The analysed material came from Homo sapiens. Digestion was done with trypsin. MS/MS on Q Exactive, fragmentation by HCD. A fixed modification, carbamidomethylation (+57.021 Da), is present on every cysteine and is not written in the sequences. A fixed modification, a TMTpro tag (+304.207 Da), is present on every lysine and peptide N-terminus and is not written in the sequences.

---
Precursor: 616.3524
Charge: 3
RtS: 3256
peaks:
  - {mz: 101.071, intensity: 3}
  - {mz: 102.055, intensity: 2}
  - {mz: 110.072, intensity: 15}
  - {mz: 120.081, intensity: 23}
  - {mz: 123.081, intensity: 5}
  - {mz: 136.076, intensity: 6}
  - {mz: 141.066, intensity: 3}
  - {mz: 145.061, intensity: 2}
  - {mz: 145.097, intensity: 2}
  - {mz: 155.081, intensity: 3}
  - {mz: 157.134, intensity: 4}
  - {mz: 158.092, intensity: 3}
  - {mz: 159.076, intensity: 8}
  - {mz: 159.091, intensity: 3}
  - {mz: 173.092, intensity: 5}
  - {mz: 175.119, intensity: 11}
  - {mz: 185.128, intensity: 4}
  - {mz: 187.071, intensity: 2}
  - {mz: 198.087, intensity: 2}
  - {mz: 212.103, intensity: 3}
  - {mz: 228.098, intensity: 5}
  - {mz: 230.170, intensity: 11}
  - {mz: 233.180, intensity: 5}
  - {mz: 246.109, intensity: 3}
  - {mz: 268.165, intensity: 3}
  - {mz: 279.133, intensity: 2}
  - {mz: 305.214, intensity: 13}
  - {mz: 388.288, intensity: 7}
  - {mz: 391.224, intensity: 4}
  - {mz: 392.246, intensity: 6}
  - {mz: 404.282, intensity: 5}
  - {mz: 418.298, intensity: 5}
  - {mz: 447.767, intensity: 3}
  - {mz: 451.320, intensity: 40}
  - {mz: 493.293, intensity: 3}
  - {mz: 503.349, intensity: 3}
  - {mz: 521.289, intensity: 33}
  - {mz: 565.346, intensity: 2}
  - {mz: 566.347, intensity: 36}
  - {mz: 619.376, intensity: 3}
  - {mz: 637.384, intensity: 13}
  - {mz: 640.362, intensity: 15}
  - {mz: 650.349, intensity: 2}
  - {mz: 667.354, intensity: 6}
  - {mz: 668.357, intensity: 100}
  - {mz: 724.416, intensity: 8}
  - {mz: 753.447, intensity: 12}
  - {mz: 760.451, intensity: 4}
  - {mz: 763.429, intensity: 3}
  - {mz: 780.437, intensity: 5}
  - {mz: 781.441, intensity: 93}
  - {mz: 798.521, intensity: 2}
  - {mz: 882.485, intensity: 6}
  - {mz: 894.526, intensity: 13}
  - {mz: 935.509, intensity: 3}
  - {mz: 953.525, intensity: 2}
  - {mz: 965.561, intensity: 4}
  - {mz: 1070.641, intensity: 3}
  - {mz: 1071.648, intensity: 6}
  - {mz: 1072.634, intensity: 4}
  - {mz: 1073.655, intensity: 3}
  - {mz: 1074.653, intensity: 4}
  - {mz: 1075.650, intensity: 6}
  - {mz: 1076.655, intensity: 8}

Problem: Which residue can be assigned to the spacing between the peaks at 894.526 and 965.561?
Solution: The gap comes to 71.035. The residue that fits is alanine (A), residue mass 71.037.

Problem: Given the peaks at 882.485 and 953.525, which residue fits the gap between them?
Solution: Observed 71.040, residue mass 71.037, matched to alanine (A).

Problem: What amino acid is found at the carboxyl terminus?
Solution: Lysine, symbol K.

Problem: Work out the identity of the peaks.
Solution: imm E = 102.055; imm F = 120.081; int TG-H2O = 141.066; int GS = 145.061; int AT-CO = 145.097; int AT-H2O = 155.081; int LA-CO = 157.134; int TG = 159.076; int AT = 173.092; int LA = 185.128; int AD = 187.071; int TGS-H2O = 228.098; int TGS = 246.109; intact tag = 305.214; y5^2 = 391.224; b1 = 392.246; y1 = 451.320; a2 = 493.293; b2 = 521.289; y2 = 566.347; y3-H2O = 619.376; y3 = 637.384; a3 = 640.362; b3-H2O = 650.349; b3 = 668.357; y4 = 724.416; a4 = 753.447; b4-H2O = 763.429; b4 = 781.441; y6 = 882.485; b5 = 894.526; y7-H2O = 935.509; y7 = 953.525; b6 = 965.561

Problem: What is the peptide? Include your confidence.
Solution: SEFILATGSADK [confident, 99%]

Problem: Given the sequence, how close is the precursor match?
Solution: From the calculated m/z, 616.3517, an error of +1.1 ppm follows.

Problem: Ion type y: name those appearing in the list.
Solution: y1, y2, y3, y4, y5, y6 and y7.